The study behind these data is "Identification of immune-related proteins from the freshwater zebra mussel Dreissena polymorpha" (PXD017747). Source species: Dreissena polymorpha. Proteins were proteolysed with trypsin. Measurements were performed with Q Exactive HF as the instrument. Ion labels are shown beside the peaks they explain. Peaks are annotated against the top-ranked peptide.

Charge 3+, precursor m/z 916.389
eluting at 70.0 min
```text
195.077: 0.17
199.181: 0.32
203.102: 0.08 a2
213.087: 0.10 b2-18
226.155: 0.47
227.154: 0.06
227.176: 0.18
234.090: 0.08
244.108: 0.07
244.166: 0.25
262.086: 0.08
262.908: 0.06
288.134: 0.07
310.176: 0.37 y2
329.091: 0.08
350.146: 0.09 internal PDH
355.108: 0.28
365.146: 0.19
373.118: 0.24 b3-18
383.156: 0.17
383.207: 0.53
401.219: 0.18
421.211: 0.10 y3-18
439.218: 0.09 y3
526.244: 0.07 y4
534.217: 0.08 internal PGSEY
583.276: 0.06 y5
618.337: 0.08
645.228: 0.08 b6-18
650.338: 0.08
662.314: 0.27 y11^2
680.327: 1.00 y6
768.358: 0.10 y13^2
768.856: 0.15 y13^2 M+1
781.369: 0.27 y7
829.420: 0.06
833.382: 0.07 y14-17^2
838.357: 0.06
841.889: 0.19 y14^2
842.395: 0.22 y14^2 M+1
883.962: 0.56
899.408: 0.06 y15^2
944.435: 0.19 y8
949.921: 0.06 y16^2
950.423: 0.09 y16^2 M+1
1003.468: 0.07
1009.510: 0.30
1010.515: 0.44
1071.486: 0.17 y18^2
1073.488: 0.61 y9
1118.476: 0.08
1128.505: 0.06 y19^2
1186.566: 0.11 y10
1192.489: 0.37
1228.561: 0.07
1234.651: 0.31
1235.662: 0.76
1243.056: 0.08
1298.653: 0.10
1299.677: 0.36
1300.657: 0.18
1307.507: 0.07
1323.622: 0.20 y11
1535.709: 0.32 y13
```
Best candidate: ETC[Carbamidomethyl]TNGWTDFPDHIEYTPGSEYK (very high, 99%)
Mods: carbamidomethylation on C3
Chemical formula: C121H167N29O43S
Theoretical neutral mass: 2746.1493 Da
Share of listed intensity explained: 43%
Cleavages seen: 16 of 22
Residues whose order the peaks leave open: E1-T4, G6-W7, P11-D12, Y22-K23